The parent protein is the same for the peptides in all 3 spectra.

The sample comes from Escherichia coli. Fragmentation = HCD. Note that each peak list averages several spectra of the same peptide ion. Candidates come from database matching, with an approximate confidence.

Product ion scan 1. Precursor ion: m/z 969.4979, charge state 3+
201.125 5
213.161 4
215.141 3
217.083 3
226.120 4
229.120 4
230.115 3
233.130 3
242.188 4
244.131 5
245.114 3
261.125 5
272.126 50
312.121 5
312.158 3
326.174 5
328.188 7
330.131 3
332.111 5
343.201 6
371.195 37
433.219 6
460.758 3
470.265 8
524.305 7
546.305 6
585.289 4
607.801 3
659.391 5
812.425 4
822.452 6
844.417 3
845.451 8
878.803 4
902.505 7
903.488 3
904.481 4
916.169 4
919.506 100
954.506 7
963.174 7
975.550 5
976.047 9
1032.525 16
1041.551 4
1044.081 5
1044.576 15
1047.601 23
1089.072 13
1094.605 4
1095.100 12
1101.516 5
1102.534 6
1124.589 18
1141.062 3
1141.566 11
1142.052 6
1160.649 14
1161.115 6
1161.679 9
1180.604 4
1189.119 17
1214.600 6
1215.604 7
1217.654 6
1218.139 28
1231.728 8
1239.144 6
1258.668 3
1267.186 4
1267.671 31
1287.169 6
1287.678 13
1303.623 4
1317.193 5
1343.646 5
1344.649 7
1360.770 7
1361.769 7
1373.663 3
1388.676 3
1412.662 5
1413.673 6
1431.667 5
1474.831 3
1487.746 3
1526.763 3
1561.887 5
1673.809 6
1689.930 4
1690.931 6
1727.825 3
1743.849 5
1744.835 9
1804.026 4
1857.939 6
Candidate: DLVVD[+45.9877]MTHFIESLEAIKPYIIGNSR (99%)
Fragment annotation:
201.125	a2
229.120	b2
328.188	b3
433.219	y4
524.305	y9 2+
546.305	y5
659.391	y6
822.452	y7
919.506	y8
975.550	y17 2+
976.047	y17 2+ M+1
1044.081	y18 2+
1047.601	y9
1094.605	y19 2+
1231.728	y11
1360.770	y12
1361.769	y12 M+1
1689.930	y15
1690.931	y15 M+1

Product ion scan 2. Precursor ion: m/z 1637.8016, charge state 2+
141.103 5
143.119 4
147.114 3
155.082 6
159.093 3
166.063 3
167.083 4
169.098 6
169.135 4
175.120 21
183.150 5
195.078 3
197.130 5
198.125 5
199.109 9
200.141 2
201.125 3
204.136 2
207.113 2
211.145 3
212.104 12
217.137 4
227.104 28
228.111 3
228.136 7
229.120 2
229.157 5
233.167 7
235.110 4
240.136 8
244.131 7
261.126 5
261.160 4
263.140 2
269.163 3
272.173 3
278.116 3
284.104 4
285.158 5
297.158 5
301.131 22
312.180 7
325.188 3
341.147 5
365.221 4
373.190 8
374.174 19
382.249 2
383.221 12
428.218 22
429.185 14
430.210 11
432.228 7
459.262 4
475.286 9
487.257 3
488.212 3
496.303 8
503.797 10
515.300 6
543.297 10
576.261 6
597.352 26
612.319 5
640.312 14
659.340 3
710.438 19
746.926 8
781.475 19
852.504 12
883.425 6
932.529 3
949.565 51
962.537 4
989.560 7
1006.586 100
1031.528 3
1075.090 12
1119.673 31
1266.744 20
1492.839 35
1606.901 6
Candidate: INC[+57.0215]GLC[+57.0215]YAACPQFGLNPEFIGPAAITLAHR (99%)
Fragment annotation:
141.103	internal PA-CO
155.082	internal GP
169.098	internal PA
175.120	y1
199.109	internal PE-CO
200.141	a2
207.113	internal YA-CO
212.104	internal NP
227.104	internal PE
228.111	internal PE M+1
228.136	b2
233.167	internal FI-CO
235.110	internal YA
240.136	internal PAA
261.160	internal FI
285.158	internal GLN
297.158	internal GPAA
312.180	y2
325.188	internal LNP
341.147	internal NPE
373.190	internal PQF
374.174	internal PEF
383.221	y3
430.210	internal PQFG
432.228	internal FGLN
487.257	internal PEFI
488.212	internal NPEF
496.303	y4
543.297	internal PQFGL
597.352	y5
710.438	y6
781.475	y7
949.565	y9
962.537	y18 2+
989.560	y10-NH3
1006.586	y10
1075.090	y20 2+
1119.673	y11
1266.744	y12
1492.839	y14

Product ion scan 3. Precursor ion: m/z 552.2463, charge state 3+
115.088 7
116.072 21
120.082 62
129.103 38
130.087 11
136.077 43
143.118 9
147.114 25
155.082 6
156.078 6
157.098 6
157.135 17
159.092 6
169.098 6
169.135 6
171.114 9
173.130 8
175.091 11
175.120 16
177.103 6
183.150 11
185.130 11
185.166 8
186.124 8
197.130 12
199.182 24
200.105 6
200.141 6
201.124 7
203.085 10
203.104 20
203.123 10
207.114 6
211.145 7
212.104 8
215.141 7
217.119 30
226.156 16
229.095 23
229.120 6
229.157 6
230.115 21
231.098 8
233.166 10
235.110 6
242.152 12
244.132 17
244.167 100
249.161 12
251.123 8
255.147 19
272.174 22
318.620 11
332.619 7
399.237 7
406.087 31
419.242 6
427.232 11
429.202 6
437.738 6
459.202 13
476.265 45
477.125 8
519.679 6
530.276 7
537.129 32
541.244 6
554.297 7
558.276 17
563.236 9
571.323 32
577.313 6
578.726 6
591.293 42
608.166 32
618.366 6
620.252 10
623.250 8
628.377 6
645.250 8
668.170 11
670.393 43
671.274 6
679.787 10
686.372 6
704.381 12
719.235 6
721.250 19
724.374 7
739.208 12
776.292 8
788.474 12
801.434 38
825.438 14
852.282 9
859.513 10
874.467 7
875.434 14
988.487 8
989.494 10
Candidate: MAICGSCGMMVNNVPK (99%)
Fragment annotation:
129.103	y1-H2O
130.087	y1-NH3
147.114	y1
175.091	a2
203.085	b2
226.156	y2-H2O
244.167	y2
427.232	internal VNNV
459.202	internal MVNN
554.297	y5-NH3
563.236	b6
571.323	y5
670.393	y6
801.434	y7
989.494	y9

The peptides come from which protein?
Fumarate reductase iron-sulfur subunit (frdB, P0AC47).

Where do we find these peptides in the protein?
MAICGSCGMMVNNVPK (60-75), DLVVDMTHFIESLEAIKPYIIGNSR (102-126), INCGLCYAACPQFGLNPEFIGPAAITLAHR (150-179).

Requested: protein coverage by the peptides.
Covered residues: 71/244 (29%).